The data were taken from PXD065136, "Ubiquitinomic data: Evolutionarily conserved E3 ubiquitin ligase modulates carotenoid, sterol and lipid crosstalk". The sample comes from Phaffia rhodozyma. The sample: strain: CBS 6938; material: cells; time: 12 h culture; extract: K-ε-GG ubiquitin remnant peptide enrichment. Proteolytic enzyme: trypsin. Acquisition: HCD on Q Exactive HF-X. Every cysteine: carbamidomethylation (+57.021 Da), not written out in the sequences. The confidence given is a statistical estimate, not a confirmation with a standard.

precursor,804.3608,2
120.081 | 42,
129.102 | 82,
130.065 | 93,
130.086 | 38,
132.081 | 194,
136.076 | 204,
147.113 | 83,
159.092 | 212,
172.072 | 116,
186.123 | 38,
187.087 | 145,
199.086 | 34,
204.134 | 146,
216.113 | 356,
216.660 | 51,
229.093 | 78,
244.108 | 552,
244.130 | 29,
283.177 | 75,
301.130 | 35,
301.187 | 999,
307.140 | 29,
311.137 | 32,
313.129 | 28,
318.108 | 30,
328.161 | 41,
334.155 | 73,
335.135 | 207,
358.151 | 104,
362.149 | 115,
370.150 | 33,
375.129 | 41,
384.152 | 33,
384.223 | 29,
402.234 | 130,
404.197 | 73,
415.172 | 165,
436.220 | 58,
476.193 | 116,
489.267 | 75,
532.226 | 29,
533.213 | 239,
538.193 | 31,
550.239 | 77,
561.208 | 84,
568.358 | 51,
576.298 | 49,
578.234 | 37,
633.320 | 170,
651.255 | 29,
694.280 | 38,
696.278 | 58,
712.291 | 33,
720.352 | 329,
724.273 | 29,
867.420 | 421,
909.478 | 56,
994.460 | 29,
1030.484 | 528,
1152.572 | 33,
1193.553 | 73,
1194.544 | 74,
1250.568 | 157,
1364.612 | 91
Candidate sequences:
1. GWNGYYFSGSSTPGK | very high
Mods: none
Precursor error: +1.1 ppm
Intensity explained: 75%
Order not fixed by the main ion series: G1-W2
Fragment matches: 301.187 [y3], 244.108 [b2], 1030.484 [y10], 867.420 [y9], 216.113 [a2], 720.352 [y8], 159.092 [imm. W], 335.135 [int(NGY)], 136.076 [imm. Y], 633.320 [y7], 415.172 [b4], 1250.568 [y12], 204.134 [y2], 402.234 [y4], 172.072 [int(NG)], 358.151 [b3], 1364.612 [y13], 561.208 [b5-NH3], 147.113 [y1], 129.102 [y1-H2O], 550.239 [a5], 489.267 [y5], 283.177 [y3-H2O], 1193.553 [y11], 576.298 [y6], 120.081 [imm. F], 186.123 [y2-H2O], 130.086 [y1-NH3], 578.234 [b5], 301.130 [int(WN)], 384.152 [int(GYY)], 311.137 [int(YF)], 724.273 [b6-NH3], 384.223 [y4-H2O]